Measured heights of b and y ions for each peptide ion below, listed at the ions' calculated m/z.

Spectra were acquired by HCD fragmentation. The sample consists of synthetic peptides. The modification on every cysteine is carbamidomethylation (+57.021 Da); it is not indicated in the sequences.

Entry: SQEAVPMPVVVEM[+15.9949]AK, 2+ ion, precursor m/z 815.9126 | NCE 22
216.098	6	b2
345.140	5	b3
416.178	20	b4
515.246	41	b5
558.793	2	y10++
608.327	1	y11++
743.339	2	b7
888.486	4	y8
1019.526	1	y9
1116.579	100	y10
1215.648	4	y11
1286.685	2	y12
1415.727	2	y13

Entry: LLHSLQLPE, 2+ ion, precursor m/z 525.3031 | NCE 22
245.113	100	y2
358.197	8	y3
403.250	2	b7++
451.777	7	b8++
564.350	2	b5
692.409	15	b6
805.493	81	b7

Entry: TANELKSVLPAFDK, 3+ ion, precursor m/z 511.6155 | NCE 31
147.113	8	y1
173.092	23	b2
262.140	11	y2
287.135	2	b3
289.153	33	y5++
345.695	3	y6++
372.698	1	b7++
409.208	16	y3
416.178	6	b4
422.232	1	b8++
480.245	13	y4
502.792	4	y9++
529.262	6	b5
559.334	2	y10++
577.298	100	y5
623.856	2	y11++
657.357	3	b6
680.877	32	y12++
690.382	16	y6
716.396	14	y13++
744.389	12	b7
789.451	4	y7
843.457	17	b8
876.483	19	y8
956.541	4	b9
1004.578	8	y9
1117.662	2	y10

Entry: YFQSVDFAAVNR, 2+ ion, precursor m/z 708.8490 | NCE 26
175.119	2	y1
289.162	15	y2
311.139	27	b2
388.230	14	y3
439.198	20	b3
459.267	24	y4
526.230	11	b4
530.305	29	y5
553.783	17	y10++
625.298	2	b5
627.317	5	y11++
677.373	34	y6
740.325	2	b6
792.400	100	y7
891.468	40	y8
978.500	98	y9
1106.559	44	y10

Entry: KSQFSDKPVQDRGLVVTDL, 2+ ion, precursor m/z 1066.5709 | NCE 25
344.193	2	b3
491.261	4	b4
578.293	3	b5
693.320	37	b6
793.918	5	b14++
821.415	28	b7
843.452	23	b15++
872.520	17	y8
892.986	25	b16++
894.978	3	y16++
943.510	12	b17++
959.007	6	y17++
1001.024	100	b18++
1002.523	35	y18++
1017.536	4	b9
1260.622	8	b11
1311.727	19	y12
1439.822	12	y13
1554.849	3	y14